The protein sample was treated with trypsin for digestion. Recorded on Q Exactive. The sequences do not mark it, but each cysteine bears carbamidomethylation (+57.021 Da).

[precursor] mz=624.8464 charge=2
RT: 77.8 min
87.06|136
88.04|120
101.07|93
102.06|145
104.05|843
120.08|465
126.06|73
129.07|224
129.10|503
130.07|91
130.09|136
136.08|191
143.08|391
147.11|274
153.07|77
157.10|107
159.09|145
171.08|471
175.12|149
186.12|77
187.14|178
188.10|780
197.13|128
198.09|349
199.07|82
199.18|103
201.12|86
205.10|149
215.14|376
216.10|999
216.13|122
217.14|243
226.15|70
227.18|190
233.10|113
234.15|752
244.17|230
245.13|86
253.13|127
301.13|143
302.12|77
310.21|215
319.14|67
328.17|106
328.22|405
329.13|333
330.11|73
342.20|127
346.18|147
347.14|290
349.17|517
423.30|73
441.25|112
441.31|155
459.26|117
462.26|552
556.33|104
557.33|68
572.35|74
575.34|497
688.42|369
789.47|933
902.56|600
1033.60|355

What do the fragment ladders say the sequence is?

The precursor m/z of 624.8464 at charge 2+ translates to a neutral mass of 1247.678 Da.

y ions read from the C-terminal end; the starting point is water plus a proton (19.018):
y1 147.11: +128.09 = K
y2 234.15: +87.04 = S
y3 349.17: +115.02 = D
y4 462.26: +113.09 = L/I
y5 575.34: +113.08 = L/I
y6 688.42: +113.08 = L/I
y7 789.47: +101.05 = T
y8 902.56: +113.09 = L/I
y9 1033.60: +131.04 = M
Taking the last y ion from MH+ leaves 215.09 = possibly N + T, or Q + S

With a proton (1.007) as the starting point, the b ladder from the N-terminus reads:
b2 216.10: +215.09 = possibly N + T, or Q + S
b3 347.14: +131.04 = M

From these steps alone: [215.09]MLTLLLDSK. Mass does not tell L from I, so L stands for either.

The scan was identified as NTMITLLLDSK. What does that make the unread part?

215.09 Da is NT, whose residues add up to 215.091.
The peptide's calculated mass is 1247.680 Da.

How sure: 99%
Peak labels:
87.06 a1
88.04 imm. D
104.05 imm. M
129.10 y1-H2O
130.09 y1-NH3
147.11 y1
187.14 internal IT-CO
188.10 a2
197.13 internal IT-H2O
198.09 b2-H2O
199.07 b2-NH3
199.18 internal LL-CO
205.10 internal TM-CO
215.14 internal IT
216.10 b2
216.13 y2-H2O
217.14 internal MI-CO
227.18 internal LL
233.10 internal TM
234.15 y2
245.13 internal MI
310.21 internal ITL-H2O
319.14 a3
328.17 internal TMI-H2O
328.22 internal ITL
329.13 b3-H2O
330.11 b3-NH3
342.20 internal LLD
346.18 internal TMI
347.14 b3
349.17 y3
441.31 internal ITLL
459.26 internal MITL
462.26 y4
557.33 y5-H2O
575.34 y5
688.42 y6
789.47 y7
902.56 y8
1033.60 y9